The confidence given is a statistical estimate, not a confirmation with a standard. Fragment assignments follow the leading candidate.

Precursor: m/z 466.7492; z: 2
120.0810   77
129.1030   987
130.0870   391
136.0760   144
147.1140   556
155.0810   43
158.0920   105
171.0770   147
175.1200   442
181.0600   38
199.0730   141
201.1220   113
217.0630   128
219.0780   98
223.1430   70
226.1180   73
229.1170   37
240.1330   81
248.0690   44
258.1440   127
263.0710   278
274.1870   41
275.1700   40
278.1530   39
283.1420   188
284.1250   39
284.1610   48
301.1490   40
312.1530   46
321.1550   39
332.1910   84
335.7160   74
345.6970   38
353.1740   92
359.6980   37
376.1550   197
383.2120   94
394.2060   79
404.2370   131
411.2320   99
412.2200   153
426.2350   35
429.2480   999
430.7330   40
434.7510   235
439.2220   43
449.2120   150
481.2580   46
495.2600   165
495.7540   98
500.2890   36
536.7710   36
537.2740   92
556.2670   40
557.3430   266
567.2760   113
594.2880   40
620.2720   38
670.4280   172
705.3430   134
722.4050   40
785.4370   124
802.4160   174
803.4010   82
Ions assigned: 147.1140 is y1 +K, 275.1700 is y2 +Q, 332.1910 is y3 +G, 429.2480 is y4 +P, 557.3430 is y5 +K, 670.4280 is y6 +L, 335.7160 is y6^2+, 785.4370 is y7 +D, 263.0710 is b2 +M(+15.99)D, 376.1550 is b3 +L, 301.1490 is b5^2+ +KP, 129.1030 is y1-18, 130.0870 is y1-17, 258.1440 is y2-17, 412.2200 is y4-17, 199.0730 is b2-64, 321.1550 is b6-17^2+, 434.7510 is precursor-64^2+, 283.1420 is internal-PGQ
Likeliest peptide: M(+15.99)DLKPGQK
Conf.: very strong
Modifications: oxidation on M1 | Calculated monoisotopic mass: 931.4797 Da | Backbone bonds with an ion: 7 of 7 | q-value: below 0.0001 | Measured neutral mass: 931.484 Da

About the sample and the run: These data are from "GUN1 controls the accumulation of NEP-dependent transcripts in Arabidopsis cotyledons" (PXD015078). The sample was taken from Arabidopsis thaliana. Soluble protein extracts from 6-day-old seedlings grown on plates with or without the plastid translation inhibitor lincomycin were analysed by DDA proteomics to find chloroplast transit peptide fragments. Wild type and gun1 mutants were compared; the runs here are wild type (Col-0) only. Recorded for this sample: strain: Col-0; genotype: wild type; material: seedlings (cotyledons); treatment: lincomycin; time: 6 days after sowing; extract: soluble protein fraction. Protease: trypsin. The peptides were measured on Q Exactive.